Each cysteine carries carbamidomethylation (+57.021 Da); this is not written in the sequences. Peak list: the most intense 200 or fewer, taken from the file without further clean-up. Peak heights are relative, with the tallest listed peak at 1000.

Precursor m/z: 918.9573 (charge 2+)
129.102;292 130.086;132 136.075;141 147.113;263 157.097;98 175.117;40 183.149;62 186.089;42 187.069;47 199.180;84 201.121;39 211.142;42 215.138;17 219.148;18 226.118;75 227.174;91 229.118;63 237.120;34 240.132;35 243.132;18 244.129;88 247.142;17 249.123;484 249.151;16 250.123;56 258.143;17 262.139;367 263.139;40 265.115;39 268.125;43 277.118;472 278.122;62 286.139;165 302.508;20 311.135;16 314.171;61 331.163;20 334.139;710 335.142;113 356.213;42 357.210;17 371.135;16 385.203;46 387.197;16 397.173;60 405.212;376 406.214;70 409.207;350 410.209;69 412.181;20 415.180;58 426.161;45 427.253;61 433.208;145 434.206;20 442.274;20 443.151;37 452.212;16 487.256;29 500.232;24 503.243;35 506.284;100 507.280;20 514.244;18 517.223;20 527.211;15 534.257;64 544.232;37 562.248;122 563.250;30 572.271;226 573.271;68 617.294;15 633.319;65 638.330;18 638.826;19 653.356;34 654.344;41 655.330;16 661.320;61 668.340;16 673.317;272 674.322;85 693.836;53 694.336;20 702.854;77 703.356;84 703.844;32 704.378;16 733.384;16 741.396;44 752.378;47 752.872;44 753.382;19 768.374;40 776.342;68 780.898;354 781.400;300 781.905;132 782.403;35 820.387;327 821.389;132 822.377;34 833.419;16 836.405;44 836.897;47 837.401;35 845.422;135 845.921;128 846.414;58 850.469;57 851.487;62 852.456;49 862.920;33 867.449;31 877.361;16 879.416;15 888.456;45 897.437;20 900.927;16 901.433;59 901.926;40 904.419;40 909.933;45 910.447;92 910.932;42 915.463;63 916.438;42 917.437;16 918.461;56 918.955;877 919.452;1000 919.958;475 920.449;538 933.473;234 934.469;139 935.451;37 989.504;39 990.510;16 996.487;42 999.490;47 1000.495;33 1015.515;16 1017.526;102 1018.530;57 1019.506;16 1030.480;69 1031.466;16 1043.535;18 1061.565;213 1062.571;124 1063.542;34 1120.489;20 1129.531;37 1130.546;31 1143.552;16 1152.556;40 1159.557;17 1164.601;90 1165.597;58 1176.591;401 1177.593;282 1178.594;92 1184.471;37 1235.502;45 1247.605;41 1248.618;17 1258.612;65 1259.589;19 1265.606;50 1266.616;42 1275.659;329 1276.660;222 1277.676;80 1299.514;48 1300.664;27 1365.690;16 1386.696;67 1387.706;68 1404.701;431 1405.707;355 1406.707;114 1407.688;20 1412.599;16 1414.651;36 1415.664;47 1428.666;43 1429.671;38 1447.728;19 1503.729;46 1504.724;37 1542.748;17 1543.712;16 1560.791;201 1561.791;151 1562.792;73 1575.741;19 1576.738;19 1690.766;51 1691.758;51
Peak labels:
- 147.113: y1 +K
- 262.139: y2 +D
- 409.207: y3 +F
- 572.271: y4 +Y
- 673.317: y5 +T
- 820.387: y6 +F
- 933.473: y7 +L
- 1061.565: y8 +K
- 1176.591: y9 +D
- 1275.659: y10 +V
- 638.330: y10^2
- 1404.701: y11 +E
- 702.854: y11^2
- 1560.791: y13 +GV
- 780.898: y13^2
- 845.422: y14^2 +E
- 277.118: b2 +FE
- 334.139: b3 +G
- 433.208: b4 +V
- 562.248: b5 +E
- 661.320: b6 +V
- 776.342: b7 +D
- 1017.526: b9 +KL
- 1164.601: b10 +F
- 633.319: b11^2 +T
- 129.102: y1-18
- 130.086: y1-17
- 244.129: y2-18
- 915.463: y7-18
- 916.438: y7-17
- 1159.557: y9-17
- 1386.696: y11-18
- 249.123: a2
- 405.212: a4
- 534.257: a5
- 910.447: prec-17^2
- 918.955: prec^2
- 157.097: int(GV)
- 187.069: int(EG)
- 201.121: int(VE-28)
- 229.118: int(VE)
- 286.139: int(EGV)
- 357.210: int(DKL)
- 415.180: int(EGVE)
- 527.211: int(TYFD)
- 136.075: imm(Y)
- 250.123: a2+i
- 278.122: b2+i
- 335.142: b3+i
- 406.214: a4+i
- 410.209: y3+i
- 563.250: b5+i
- 573.271: y4+i
- 638.826: y10^2+i
- 674.322: y5+i
- 703.356: y11^2+i
- 781.400: y13^2+i
- 781.905: y13^2+2i
- 782.403: y13^2+3i
- 821.389: y6+i
- 845.921: y14^2+i
- 917.437: y7-17+i
- 919.452: prec^2+i
- 919.958: prec^2+2i
- 934.469: y7+i
- 1018.530: b9+i
- 1062.571: y8+i
- 1165.597: b10+i
- 1177.593: y9+i
- 1178.594: y9+2i
- 1276.660: y10+i
- 1387.706: y11-18+i
- 1405.707: y11+i
- 1406.707: y11+2i
- 1561.791: y13+i
- 1562.792: y13+2i
Potential peptides:
1) FEGVEVDKLFTYFDK: near certain
Calculated monoisotopic mass: 1835.8982 Da
Mass error: +1.0 ppm
Matched intensity: 74%
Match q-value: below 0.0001
Observed mass: 1835.900 Da
Order taken from the database: none

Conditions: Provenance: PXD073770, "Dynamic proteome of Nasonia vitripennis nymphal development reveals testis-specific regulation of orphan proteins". The sample was taken from Nasonia vitripennis. The peptides result from digestion with trypsin. Measured on Q Exactive HF.